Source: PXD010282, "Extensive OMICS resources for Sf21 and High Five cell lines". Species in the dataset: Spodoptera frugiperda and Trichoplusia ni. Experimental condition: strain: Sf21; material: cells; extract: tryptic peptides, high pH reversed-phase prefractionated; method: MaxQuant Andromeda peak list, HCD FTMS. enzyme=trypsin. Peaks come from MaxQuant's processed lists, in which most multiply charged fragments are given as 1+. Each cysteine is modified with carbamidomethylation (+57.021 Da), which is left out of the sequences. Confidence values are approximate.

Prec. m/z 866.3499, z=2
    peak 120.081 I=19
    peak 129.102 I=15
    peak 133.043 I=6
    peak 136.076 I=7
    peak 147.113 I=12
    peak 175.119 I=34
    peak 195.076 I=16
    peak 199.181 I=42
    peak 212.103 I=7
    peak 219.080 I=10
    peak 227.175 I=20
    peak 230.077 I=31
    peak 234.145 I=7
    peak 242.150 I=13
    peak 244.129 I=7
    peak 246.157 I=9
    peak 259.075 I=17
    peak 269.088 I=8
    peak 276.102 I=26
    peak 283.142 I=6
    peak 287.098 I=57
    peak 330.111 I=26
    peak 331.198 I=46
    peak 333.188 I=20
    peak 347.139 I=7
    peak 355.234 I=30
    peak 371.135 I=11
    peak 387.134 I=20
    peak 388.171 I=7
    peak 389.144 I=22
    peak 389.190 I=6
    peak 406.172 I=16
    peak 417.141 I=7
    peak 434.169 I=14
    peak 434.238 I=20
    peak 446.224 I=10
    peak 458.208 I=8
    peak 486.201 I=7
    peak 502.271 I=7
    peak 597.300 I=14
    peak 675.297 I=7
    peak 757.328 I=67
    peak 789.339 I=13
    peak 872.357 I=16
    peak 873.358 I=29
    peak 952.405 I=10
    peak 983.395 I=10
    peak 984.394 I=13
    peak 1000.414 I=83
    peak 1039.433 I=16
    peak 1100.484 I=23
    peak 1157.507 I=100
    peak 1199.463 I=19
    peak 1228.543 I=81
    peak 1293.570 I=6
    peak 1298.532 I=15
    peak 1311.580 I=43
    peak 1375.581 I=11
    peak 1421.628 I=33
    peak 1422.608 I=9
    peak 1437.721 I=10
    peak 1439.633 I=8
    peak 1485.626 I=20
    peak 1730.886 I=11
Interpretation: DNGFVCSYNNDDPSK
Match confidence: 0.99
Modifications: only the fixed ones
Mass error: +0.6 ppm
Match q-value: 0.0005
Observed mass: 1730.685 Da
Peak annotations: 287.098 = b3, 331.198 = y3, 230.077 = b2, 1199.463 = y10, 120.081 = imm. F, 406.172 = a4, 1039.433 = y9, 129.102 = y1-H2O, 1298.532 = y11, 434.169 = b4, 789.339 = y7, 147.113 = y1, 952.405 = y8, 446.224 = y4, 269.088 = b3-H2O, 417.141 = b4-NH3, 234.145 = y2, 136.076 = imm. Y, 675.297 = y6, 347.139 = internal VCS, 133.043 = imm. C(cam)